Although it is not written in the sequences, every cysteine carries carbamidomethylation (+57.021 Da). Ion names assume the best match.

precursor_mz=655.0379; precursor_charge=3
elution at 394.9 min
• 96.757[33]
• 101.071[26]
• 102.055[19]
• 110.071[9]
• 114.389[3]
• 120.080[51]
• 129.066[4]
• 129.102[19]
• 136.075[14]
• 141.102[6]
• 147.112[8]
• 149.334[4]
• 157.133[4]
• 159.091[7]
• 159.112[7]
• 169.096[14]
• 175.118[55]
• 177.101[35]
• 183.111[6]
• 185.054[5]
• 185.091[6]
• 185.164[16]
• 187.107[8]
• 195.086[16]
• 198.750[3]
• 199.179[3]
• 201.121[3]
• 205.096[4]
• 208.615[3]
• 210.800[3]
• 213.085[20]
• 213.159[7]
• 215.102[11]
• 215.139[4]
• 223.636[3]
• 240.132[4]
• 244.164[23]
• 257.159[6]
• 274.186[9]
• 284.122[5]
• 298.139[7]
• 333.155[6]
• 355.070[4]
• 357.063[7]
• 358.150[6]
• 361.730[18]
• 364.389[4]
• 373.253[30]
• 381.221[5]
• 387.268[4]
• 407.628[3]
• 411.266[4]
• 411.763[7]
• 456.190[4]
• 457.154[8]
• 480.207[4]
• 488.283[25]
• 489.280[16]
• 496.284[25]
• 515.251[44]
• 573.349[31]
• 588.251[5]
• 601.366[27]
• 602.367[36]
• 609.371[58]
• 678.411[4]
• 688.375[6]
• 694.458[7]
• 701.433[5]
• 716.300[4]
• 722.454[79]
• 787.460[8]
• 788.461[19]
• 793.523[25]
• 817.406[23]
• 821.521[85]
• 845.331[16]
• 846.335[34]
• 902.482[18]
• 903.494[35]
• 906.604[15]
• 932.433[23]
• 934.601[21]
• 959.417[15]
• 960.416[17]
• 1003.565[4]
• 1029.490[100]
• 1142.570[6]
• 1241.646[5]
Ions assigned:
immonium E	102.055
immonium W	159.091
y1+	175.118
internal-PD-CO	185.091
internal-IV-CO	185.164
internal-PD	213.085
internal-IV	213.159
b4-NH3++	240.132
y2-NH3+	257.159
y2+	274.186
b6++	361.730
y3+	387.268
b7++	411.266
internal-PDED	457.154
b4+	496.284
y8++	515.251
y4+	573.349
b5+	609.371
y5+	688.375
a6+	694.458
b6+	722.454
a7+	793.523
y6+	817.406
b7+	821.521
a8+	906.604
y7+	932.433
b8+	934.601
y8+	1029.490
y9+	1142.570
y10+	1241.646
Candidate: RIPEIIVLPDEDWIVR, 99%
Chemical formula: C91H147N23O25
Theoretical neutral mass: 1962.0938 Da
Cleavages seen: 12 of 15
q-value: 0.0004
Source protein: Extracellular Endonuclease subunit A domain-containing protein (TRIADDRAFT_58865, B3S3W0)
Location: 396-411
Likely interfering peptide: GHYTEGAELVDSVLDVVR (3+, m/z 653.67): b2+ 195.086, b3+ 358.150, y3+ 373.253, y4+ 488.283, y5+ 601.366, b7+ 716.300, y7+ 787.460

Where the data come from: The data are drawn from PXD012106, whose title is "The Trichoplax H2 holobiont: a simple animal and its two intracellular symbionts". The material is from Trichoplax sp. H2. Sample conditions: material: whole animals. enzyme=trypsin. Instrument: Q Exactive, HCD.